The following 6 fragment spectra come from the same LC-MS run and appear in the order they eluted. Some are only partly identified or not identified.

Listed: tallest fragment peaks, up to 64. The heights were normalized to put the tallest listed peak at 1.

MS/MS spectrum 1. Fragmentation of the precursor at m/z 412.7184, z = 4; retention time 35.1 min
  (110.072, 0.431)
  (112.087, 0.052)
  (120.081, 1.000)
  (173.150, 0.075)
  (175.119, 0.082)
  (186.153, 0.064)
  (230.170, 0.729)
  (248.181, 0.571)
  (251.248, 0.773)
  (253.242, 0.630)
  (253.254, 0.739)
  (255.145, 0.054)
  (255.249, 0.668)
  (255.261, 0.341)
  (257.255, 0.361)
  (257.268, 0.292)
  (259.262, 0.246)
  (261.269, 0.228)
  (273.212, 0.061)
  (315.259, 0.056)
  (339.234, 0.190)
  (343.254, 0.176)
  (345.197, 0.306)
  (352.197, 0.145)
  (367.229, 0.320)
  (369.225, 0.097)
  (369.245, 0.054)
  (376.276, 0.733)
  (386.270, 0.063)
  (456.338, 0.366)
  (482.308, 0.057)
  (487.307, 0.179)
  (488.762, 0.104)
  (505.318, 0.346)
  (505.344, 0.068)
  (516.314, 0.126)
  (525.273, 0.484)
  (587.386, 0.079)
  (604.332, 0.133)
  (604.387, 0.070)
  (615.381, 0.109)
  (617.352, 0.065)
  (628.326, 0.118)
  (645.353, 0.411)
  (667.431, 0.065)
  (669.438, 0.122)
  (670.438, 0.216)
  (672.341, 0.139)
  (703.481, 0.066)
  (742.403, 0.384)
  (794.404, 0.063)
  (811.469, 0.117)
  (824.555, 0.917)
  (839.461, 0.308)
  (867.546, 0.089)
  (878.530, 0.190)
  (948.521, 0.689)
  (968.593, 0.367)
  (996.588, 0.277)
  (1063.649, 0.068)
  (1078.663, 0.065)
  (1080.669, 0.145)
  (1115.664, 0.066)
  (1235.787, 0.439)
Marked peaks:
mz,ion
376.276,y1
525.273,y2
672.341,y3
345.197,b1
645.353,b4
742.403,b5
839.461,b6
488.762,b7++
628.326,b4-NH3
110.072,imm(H)
112.087,imm(R-NH3)
120.081,imm(F)
230.170,intact tag
Ranking:
  [+229.1629]-N[+0.9840]GSRPPHFC[+45.9877]K[+229.1629]	high

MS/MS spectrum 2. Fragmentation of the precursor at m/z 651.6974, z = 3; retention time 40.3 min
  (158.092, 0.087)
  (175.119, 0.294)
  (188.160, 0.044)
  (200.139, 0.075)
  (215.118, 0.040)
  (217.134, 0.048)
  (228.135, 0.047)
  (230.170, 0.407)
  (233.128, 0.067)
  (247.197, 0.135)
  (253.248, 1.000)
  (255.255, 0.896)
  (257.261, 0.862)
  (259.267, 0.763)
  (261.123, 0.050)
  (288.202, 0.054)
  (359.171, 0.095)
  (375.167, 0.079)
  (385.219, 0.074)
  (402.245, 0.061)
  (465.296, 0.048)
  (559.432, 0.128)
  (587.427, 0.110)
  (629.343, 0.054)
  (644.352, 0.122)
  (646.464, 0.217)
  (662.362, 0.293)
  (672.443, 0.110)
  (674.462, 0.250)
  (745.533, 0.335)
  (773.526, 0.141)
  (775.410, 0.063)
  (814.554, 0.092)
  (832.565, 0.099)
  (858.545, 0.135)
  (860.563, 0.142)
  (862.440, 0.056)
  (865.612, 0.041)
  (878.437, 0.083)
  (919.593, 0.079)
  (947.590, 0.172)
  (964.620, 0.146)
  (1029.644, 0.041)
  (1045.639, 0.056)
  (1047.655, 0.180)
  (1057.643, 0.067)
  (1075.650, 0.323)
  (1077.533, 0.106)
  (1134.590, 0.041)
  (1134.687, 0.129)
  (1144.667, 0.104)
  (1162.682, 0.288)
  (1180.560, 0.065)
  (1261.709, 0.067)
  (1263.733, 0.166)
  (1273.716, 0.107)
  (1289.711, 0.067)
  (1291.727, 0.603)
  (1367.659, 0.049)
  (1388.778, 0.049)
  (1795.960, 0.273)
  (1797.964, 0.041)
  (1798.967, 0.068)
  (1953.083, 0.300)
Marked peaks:
mz,ion
175.119,y1
288.202,y2
402.245,y3
662.362,y5
878.437,y7
1180.560,y10
587.427,b1
674.462,b2
773.526,b3
860.563,b4
947.590,b5
1075.650,b6
1162.682,b7
1291.727,b8
158.092,y1-NH3
385.219,y3-NH3
465.296,b5-H2O++
1057.643,b6-H2O
1144.667,b7-H2O
1273.716,b8-H2O
559.432,a1
646.464,a2
745.533,a3
832.565,a4
919.593,a5
1047.655,a6
1134.687,a7
1263.733,a8
1953.083,prec
375.167,internal P(ox)FN
230.170,intact tag
Ranking:
  (tmt)-K(tmt)SVSSQSEP(ox)FNLR	moderate

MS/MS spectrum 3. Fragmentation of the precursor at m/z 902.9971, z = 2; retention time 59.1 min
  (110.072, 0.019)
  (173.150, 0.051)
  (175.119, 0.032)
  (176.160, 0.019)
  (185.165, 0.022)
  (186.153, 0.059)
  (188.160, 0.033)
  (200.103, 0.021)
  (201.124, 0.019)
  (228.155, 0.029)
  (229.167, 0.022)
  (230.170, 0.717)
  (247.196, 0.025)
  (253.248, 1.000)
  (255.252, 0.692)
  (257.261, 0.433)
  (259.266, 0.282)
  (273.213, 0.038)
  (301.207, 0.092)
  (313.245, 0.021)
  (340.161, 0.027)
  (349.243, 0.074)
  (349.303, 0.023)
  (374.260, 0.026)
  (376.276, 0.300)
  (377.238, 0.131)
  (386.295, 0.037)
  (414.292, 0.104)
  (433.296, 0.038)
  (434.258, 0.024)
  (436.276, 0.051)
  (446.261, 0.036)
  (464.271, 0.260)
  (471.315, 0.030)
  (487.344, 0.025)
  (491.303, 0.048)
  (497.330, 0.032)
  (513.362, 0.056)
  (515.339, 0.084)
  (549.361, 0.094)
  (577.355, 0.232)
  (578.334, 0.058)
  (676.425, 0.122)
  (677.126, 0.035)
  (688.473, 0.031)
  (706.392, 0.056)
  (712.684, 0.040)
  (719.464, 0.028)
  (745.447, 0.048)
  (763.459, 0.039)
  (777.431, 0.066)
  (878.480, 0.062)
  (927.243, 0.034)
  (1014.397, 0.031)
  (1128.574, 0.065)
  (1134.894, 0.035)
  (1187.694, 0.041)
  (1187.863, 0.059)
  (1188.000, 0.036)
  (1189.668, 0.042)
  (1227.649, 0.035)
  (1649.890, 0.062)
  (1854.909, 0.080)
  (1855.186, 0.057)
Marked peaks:
mz,ion
376.276,y1
491.303,y2
578.334,y3
706.392,y4
777.431,y5
878.480,y6
1128.574,y8
1227.649,y9
377.238,b1
464.271,b2
577.355,b3
676.425,b4
763.459,b5
446.261,b2-H2O
745.447,b5-H2O
349.243,a1
436.276,a2
549.361,a3
230.170,intact tag
Ranking:
  (tmt)-FSLVSYTAQSDK(tmt) with an M+1 precursor	very high
Explained intensity: 38% | Bonds covered: 11 of 11 | From protein: Valine--tRNA ligase, mitochondrial (KIW84_065453, A0A9D4WEE0) | Taxon: Pisum sativum | Order not fixed by the main ion series: none

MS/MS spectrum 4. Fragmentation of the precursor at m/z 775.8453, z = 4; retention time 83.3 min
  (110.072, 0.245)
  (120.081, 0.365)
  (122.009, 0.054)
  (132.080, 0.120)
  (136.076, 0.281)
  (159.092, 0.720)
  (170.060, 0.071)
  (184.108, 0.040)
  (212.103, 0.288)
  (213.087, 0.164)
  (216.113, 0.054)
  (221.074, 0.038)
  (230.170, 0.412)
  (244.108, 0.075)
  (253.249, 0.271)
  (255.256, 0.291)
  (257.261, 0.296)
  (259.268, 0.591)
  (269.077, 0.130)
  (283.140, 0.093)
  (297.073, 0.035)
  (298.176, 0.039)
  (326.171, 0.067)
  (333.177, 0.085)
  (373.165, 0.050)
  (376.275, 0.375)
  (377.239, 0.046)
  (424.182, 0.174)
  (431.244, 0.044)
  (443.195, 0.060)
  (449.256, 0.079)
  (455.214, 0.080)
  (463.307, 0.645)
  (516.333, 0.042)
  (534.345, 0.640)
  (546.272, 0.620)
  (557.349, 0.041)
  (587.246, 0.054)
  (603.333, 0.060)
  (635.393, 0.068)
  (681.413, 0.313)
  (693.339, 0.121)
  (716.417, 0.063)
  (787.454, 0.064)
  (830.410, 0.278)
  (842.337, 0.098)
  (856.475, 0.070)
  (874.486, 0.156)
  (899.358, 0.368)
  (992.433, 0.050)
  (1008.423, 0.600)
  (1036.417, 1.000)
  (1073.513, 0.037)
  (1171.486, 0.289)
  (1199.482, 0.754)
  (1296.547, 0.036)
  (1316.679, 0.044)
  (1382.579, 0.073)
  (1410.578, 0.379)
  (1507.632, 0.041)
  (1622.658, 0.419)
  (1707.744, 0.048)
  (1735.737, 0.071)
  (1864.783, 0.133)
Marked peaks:
mz,ion
376.275,y1
463.307,y2
534.345,y3
681.413,y4
830.410,y5
1073.513,y7
431.244,b3
546.272,b4
693.339,b5
842.337,b6
899.358,b7
1036.417,b8
1199.482,b9
1410.578,b11
1507.632,b12
1622.658,b13
1735.737,b14
1864.783,b15
516.333,y3-H2O
1008.423,a8
1171.486,a9
1382.579,a11
1707.744,a14
184.108,internal PN-CO
212.103,internal PN
213.087,internal PD
216.113,internal GW-CO
244.108,internal GW
269.077,internal FC[+45.9877]-CO
297.073,internal FC[+45.9877]
326.171,internal PDI
424.182,internal PNPD
455.214,internal PDIE
110.072,imm(H)
120.081,imm(F)
136.076,imm(Y)
159.092,imm(W)
230.170,intact tag
Ranking:
  [+229.1629]-GSGN[+0.9840]FC[+45.9877]GHYPNPDIEYGWC[+45.9877]FASK[+229.1629]	high

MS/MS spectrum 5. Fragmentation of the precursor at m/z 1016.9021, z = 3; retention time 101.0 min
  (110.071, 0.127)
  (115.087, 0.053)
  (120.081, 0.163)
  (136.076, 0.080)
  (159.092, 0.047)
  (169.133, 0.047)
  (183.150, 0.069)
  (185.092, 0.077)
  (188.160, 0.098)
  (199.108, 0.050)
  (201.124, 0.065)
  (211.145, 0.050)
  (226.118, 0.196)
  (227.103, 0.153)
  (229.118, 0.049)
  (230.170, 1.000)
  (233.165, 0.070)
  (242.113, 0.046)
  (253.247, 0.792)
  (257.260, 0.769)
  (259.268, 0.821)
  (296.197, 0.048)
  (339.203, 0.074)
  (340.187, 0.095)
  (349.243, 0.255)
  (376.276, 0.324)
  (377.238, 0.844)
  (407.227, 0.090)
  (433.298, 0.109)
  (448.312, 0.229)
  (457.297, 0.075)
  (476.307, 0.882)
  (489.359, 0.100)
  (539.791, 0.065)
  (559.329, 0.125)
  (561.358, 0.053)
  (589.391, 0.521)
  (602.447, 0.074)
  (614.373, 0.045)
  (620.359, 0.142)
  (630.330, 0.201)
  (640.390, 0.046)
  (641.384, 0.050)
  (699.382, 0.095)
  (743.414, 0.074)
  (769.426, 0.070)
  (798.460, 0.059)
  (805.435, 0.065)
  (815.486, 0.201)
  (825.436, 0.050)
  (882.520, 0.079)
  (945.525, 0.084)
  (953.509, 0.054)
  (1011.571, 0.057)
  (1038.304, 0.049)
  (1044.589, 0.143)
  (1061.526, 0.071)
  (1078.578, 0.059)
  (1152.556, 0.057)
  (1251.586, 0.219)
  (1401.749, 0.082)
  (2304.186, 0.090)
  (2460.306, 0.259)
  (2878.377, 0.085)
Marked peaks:
mz,ion
376.276,y1
640.390,y3
769.426,y4
882.520,y5
1401.749,y10
825.436,y12++
2460.306,y20
377.238,b1
476.307,b2
589.391,b3
815.486,b5
349.243,a1
448.312,a2
340.187,internal IPE
120.081,imm(F)
136.076,imm(Y)
230.170,intact tag
Ranking:
  (tmt)-FVIPEISTGIIFTGTPIEIEYTK(tmt) with a sodium ion in place of a proton (+21.982 Da) (unlocalised)	low

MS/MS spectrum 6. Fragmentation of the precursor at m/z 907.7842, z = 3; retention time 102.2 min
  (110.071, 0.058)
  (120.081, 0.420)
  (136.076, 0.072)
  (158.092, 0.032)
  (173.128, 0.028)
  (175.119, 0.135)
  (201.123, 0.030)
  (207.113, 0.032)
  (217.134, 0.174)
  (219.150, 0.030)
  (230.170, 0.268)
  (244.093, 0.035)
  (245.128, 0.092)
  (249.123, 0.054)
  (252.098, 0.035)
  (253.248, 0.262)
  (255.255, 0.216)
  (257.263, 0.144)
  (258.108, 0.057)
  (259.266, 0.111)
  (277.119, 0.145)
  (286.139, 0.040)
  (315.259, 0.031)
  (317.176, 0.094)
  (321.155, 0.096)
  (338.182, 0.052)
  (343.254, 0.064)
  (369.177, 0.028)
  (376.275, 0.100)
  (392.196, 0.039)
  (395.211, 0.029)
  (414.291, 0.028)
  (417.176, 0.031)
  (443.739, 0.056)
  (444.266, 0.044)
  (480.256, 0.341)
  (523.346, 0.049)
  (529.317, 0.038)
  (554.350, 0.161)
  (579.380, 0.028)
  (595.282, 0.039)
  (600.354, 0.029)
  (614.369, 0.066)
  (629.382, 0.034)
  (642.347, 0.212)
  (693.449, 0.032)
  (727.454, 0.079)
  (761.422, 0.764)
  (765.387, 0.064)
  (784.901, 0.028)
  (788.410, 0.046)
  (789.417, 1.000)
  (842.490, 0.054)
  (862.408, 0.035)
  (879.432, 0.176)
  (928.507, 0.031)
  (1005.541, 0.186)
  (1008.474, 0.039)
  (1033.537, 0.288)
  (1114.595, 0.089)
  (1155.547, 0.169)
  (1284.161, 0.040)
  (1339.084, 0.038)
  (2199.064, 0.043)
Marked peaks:
mz,ion
175.119,y1
338.182,y2
480.256,y4
595.282,y5
765.387,y7
879.432,y8
1008.474,y9
1155.547,y10
343.254,b1
414.291,b2
642.347,b4
789.417,b5
1033.537,b7
158.092,y1-NH3
321.155,y2-NH3
392.196,y3-NH3
862.408,y8-NH3
315.259,a1
761.422,a5
1005.541,a7
173.128,internal TV-CO
201.123,internal TV
217.134,internal FP-CO
244.093,internal EN
245.128,internal FP
249.123,internal FE-CO
258.108,internal DAA
277.119,internal FE
286.139,internal GID
120.081,imm(F)
136.076,imm(Y)
230.170,intact tag
Ranking:
  (tmt)-IAD(-h2o)MFPFFEGTVFENGIDAAYR	low

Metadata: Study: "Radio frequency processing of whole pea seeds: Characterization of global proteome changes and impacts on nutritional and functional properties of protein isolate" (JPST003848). Source organism: Lathyrus oleraceus subsp. oleraceus. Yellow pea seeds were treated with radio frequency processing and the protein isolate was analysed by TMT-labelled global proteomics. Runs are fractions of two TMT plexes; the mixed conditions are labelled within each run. Recorded for this sample: material: seed protein isolate. For digestion, trypsin was used. Instrument for these spectra: Q Exactive.